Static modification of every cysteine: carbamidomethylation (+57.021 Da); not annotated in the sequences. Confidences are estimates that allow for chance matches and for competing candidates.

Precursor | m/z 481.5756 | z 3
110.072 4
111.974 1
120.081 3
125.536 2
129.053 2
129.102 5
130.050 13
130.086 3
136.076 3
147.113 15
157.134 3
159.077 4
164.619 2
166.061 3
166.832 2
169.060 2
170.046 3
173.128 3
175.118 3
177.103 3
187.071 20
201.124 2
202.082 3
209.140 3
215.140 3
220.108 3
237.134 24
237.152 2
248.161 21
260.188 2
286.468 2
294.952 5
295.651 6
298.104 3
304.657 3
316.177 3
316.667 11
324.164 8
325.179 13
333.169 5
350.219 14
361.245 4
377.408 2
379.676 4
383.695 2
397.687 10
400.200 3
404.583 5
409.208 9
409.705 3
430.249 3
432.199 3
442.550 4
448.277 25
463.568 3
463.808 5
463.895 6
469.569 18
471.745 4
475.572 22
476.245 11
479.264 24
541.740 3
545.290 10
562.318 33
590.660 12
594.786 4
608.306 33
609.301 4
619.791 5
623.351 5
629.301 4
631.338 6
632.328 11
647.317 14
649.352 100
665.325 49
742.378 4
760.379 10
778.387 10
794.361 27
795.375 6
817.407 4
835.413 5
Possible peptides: {"VHLEEGESNSLTK": "secure"}
PTMs: none | Molecular formula: C60H99N17O24 | Calculated monoisotopic mass: 1441.7049 Da | Bond coverage: 11 of 12 | Observed mass: 1441.705 Da
Fragment assignments: 110.072 (imm. H); 129.102 (y1-H2O); 130.086 (y1-NH3); 147.113 (y1); 159.077 (int EG-CO); 169.060 (int EG-H2O); 173.128 (int SL-CO); 187.071 (int EG); 201.124 (int SL); 202.082 (int SN); 209.140 (a2); 215.140 (int LT); 237.134 (b2); 248.161 (y2); 295.651 (b5-H2O++); 304.657 (b5++); 316.177 (y6-H2O++); 316.667 (y6-NH3++); 324.164 (b6-H2O++); 325.179 (y6++); 333.169 (b6++); 350.219 (b3); 361.245 (y3); 397.687 (b7++); 409.208 (y8-H2O++); 432.199 (b8-H2O++); 448.277 (y4); 475.572 (precursor-H2O+++); 479.264 (b4); 541.740 (b10++); 545.290 (y5-NH3); 562.318 (y5); 594.786 (y11-H2O++); 608.306 (b5); 631.338 (y6-H2O); 632.328 (y6-NH3); 647.317 (b6-H2O); 649.352 (y6); 665.325 (b6); 760.379 (y7-H2O); 778.387 (y7); 794.361 (b7); 817.407 (y8-H2O); 835.413 (y8)

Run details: Species sampled: Homo sapiens. Fragmentation technique: HCD.